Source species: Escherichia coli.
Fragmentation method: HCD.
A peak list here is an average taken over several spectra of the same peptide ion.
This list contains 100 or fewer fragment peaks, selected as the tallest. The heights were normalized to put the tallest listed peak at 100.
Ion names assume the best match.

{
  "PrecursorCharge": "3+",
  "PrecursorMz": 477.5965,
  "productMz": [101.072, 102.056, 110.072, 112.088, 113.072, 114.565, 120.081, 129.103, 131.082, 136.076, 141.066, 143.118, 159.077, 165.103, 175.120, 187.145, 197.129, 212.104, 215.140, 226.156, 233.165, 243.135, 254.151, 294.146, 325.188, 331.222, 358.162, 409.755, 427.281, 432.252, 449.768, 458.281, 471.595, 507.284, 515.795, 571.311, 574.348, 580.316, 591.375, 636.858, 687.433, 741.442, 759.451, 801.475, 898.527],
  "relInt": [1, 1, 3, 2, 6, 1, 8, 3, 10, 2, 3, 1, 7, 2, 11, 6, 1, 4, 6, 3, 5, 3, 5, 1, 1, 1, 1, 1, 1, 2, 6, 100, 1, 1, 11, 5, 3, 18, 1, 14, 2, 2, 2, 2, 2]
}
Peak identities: y(1) 175.120; y(2) 331.222; y(4) 591.375; y(6)++ 409.755; y(7)++ 458.281; y(8)++ 515.795; y(9)++ 580.316; y(10)++ 636.858; b(2) 159.077; y(3)-NH3 427.281; y(4)-NH3 574.348; y(5)-NH3 687.433; y(6)-NH3 801.475; y(7)-NH3 898.527; y(7)-NH3++ 449.768; y(8)-NH3++ 507.284; y(9)-H2O++ 571.311; b(2)-H2O 141.066; b(3)-H2O 254.151; a(2) 131.082; prec-H2O+++ 471.595; TL-CO internal 187.145; TL-H2O internal 197.129; PN internal 212.104; TL internal 215.140; LE internal 243.135; PNL internal 325.188; LED internal 358.162; PNLFIR internal 741.442; imm. E 102.056; imm. R-NH3 112.088; imm. F 120.081
Ranking: {"GTLEDPNLFIRR": "99%"}
Chemical formula: C63H103N19O19
Calculated monoisotopic mass: 1429.7678 Da
Share of listed intensity explained: 89%
Bond coverage: 8 of 11
Source protein: Chaperone protein HtpG (htpG, P0A6Z3)
Taxon: Escherichia coli
Residues the ladder does not order: G1-T2, N7-L8, F9-I10